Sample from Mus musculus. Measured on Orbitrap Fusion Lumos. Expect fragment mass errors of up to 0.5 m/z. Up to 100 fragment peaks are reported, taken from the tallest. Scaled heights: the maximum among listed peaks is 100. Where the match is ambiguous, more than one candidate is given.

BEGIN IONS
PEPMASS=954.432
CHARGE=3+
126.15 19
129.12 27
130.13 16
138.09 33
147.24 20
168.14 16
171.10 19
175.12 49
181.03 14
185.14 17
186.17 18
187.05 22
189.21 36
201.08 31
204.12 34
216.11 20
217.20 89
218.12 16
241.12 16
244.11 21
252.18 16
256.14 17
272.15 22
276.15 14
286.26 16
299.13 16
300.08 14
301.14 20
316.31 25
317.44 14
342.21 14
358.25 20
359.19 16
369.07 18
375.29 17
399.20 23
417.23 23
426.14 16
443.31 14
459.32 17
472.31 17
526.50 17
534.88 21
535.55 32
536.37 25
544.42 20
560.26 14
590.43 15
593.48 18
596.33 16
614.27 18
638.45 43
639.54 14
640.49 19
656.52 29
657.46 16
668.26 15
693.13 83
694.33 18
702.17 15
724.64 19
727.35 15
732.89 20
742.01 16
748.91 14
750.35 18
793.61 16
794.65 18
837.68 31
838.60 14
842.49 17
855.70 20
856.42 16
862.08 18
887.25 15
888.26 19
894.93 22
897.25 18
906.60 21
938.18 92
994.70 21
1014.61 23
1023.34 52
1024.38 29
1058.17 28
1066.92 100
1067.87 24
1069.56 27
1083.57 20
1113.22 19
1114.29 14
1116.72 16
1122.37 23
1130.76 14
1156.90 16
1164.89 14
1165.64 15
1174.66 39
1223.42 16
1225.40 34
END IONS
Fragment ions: y1 = 175.12 | y2 = 276.15 | y3 = 375.29 | y13++ = 742.01 | y23++ = 1223.42 | b2 = 217.20 | b3 = 316.31 | b4 = 417.23 | y6-H3PO4 = 638.45 | y10-H3PO4 = 1069.56 | y10-H3PO4++ = 535.55 | y13-H3PO4++ = 693.13 | y16-H3PO4++ = 837.68 | y18-H3PO4++ = 938.18 | y20-H3PO4++ = 1023.34 | y21-H3PO4++ = 1066.92 | b4-H2O = 399.20 | a2 = 189.21
Candidate peptides:
* SEVTSQSGLSNSSDSLDSSTRPPS(ph)VTR	0.25
* SEVTSQSGLSNSSDS(ph)LDSSTRPPSVTR	0.25
* SEVTSQSGLSNSSDSLDSS(ph)TRPPSVTR	0.20
* SEVTSQSGLSNSSDSLDS(ph)STRPPSVTR	0.15
Same sequence; the site is what is uncertain.
Protein match: Disks large-associated protein 4 (Dlgap4, B1AZP2)
Species: Mus musculus